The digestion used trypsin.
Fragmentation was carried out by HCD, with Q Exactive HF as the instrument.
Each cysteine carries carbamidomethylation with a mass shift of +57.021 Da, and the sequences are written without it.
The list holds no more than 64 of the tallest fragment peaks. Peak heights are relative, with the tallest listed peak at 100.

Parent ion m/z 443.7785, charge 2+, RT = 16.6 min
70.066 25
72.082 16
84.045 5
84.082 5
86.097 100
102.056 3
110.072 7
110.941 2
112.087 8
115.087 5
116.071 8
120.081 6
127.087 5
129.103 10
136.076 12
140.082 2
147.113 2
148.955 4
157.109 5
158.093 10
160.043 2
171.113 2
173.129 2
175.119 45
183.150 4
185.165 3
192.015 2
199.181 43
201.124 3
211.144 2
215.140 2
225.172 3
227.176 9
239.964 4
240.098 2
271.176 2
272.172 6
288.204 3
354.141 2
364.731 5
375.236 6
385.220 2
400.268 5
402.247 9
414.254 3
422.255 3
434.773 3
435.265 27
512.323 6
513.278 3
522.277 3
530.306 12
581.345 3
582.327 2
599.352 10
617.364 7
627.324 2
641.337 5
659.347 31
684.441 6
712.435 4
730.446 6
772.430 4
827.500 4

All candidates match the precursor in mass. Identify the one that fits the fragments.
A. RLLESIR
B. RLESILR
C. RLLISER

A
Count the b and y ions that match: 8 for A, 6 for B and 4 for C.

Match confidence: 99%
Explained peaks:
  175.119 y1 +R
  288.204 y2 +I
  375.236 y3 +S
  617.364 y5 +LE
  730.446 y6 +L
  512.323 b4
  599.352 b5 +S
  712.435 b6 +I
  157.109 y1-H2O
  158.093 y1-NH3
  271.176 y2-NH3
  581.345 b5-H2O
  582.327 b5-NH3
  684.441 a6
  434.773 prec-H2O^2+
  435.265 prec-NH3^2+
  173.129 internal-SI-CO
  199.181 internal-LL-CO
  201.124 internal-SI
  227.176 internal-LL
  84.045 immonium E-H2O
  86.097 immonium L/I
  102.056 immonium E
  112.087 immonium R-NH3